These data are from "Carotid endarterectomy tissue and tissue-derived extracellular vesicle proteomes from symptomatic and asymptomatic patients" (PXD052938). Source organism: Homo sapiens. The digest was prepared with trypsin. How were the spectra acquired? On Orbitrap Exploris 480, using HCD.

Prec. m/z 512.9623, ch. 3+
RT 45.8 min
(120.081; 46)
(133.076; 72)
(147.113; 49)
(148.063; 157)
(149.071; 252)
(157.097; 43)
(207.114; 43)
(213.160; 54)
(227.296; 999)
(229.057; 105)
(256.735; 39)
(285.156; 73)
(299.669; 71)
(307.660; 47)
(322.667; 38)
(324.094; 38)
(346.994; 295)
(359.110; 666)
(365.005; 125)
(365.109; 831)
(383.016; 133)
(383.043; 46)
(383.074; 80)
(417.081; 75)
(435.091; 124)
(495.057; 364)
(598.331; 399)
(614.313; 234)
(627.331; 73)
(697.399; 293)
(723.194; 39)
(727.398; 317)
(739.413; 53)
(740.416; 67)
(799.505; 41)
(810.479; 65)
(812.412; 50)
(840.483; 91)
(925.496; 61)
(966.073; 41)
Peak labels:
147.113,y1
299.669,y6++
307.660,b5++
598.331,y6
614.313,b5
697.399,y7
727.398,b6
810.479,y8
840.483,b7
Leading candidate: K[Carboxymethyl]GLEQLLVGGSHLK
ID confidence: low
Could also be: nothing close